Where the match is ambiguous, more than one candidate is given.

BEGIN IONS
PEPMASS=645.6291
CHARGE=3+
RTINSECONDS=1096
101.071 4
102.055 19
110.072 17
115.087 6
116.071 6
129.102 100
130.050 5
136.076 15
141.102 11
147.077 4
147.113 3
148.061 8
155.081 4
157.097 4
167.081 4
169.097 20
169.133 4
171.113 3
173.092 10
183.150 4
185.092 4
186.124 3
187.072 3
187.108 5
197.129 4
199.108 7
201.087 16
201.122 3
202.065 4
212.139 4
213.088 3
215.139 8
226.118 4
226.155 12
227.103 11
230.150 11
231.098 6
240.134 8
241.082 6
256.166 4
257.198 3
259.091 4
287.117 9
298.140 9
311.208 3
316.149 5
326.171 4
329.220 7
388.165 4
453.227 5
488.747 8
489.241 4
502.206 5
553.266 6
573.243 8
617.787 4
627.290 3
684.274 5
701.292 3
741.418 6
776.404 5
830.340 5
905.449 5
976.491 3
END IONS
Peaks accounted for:
- y2, 287.117
- y3, 388.165
- y4, 502.206
- y5, 573.243
- y7, 830.340
- b6, 776.404
- b7, 905.449
- b7++, 453.227
- b8, 976.491
- b8++, 488.747
- b9++, 553.266
- b10++, 617.787
- y6-NH3, 684.274
- immonium Q, 101.071
- immonium E, 102.055
- immonium H, 110.072
- immonium Y, 136.076
Proposed peptide: YKRQAEEAEEQANTHM
Certainty: 98%
Modified residues: none; Error: +3.4 ppm; Share of listed intensity explained: 25%; Bond coverage: 9 of 15; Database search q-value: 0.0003

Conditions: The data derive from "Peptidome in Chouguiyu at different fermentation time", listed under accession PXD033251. Species: Siniperca chuatsi. The study profiles the peptidome of Chouguiyu, a traditional fermented mandarin fish, after 0, 4 and 8 days of fermentation, with three samples per time point. It aims to identify ACE inhibitory peptides, their precursor proteins, and the microbes whose proteases may form them. Sample conditions: material: fermented fish (Chouguiyu); treatment: spontaneous fermentation; time: 8 days fermentation; extract: peptide extract (0.01 M HCl, ethanol deproteinised). Protease digestion: not performed. Mass spectrometer Q Exactive HF, fragmentation HCD.